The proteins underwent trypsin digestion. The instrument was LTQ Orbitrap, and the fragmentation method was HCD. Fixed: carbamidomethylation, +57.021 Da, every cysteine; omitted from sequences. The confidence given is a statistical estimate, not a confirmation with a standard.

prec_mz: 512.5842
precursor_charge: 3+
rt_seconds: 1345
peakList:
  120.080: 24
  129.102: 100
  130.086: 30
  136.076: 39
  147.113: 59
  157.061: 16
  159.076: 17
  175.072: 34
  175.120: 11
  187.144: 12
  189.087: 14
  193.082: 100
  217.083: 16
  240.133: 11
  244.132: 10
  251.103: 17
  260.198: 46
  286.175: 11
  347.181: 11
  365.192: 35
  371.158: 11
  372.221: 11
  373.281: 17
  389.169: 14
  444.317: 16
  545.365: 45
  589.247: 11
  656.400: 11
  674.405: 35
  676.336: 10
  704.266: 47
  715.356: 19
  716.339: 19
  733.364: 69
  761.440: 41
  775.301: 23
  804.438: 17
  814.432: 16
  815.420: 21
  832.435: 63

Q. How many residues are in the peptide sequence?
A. Number of residues: 14.

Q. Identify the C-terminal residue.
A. K, lysine.

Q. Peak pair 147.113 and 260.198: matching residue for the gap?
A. It works out to 113.085, which fits leucine or isoleucine (L/I) (residue mass 113.084).

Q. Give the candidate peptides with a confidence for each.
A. KECNGDASETAILK
Posterior probability: 0.99

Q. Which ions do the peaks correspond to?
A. 147.113 = y(1), 260.198 = y(2), 373.281 = y(3), 187.144 = y(3)++, 444.317 = y(4), 545.365 = y(5), 674.405 = y(6), 761.440 = y(7), 704.266 = b(6), 775.301 = b(7), 129.102 = y(1)-H2O, 130.086 = y(1)-NH3, 656.400 = y(6)-H2O, 372.221 = y(7)-H2O++, 240.133 = b(2)-H2O, 286.175 = int(TAI), 389.169 = int(ASET)

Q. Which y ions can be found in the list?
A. y1, y2, y3, y4, y5, y6 and y7.

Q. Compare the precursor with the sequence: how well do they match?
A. Referenced to the computed m/z of 512.5839, the error is +0.7 ppm.

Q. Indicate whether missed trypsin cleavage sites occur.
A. The peptide has 1, after K1.

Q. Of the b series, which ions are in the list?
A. b6 and b7.